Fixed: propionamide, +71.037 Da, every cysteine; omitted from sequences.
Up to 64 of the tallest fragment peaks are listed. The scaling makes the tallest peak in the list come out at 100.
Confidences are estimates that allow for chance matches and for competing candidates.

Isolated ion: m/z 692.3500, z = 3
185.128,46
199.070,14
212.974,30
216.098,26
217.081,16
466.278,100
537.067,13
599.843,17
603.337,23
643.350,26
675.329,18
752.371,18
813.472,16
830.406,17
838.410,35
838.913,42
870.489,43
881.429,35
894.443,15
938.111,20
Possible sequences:
- LASQGDSMSSQLGPIHPPPR: 90%
Formula: C88H143N27O29S
Precursor mass error: +0.8 ppm
Explained intensity: 65%
Cleavages seen: 8 of 19
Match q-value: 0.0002
Protein match: Far upstream element-binding protein 2 (KHSRP, A0A3Q1NE05)
Residues: 126-145
Species: Bos taurus
Labelled peaks: {"y4": 466.278, "y5": 603.337, "y7": 813.472, "y8": 870.489, "y11^2": 599.843, "y12^2": 643.350, "y16^2": 838.410, "b2": 185.128, "SQ internal": 216.098, "y16^2 13C": 838.913}

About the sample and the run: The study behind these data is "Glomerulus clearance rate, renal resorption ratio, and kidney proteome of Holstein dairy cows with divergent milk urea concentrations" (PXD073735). Origin (species): Bos taurus. The peptides result from digestion with trypsin. Mass spectrometer: Q Exactive HF.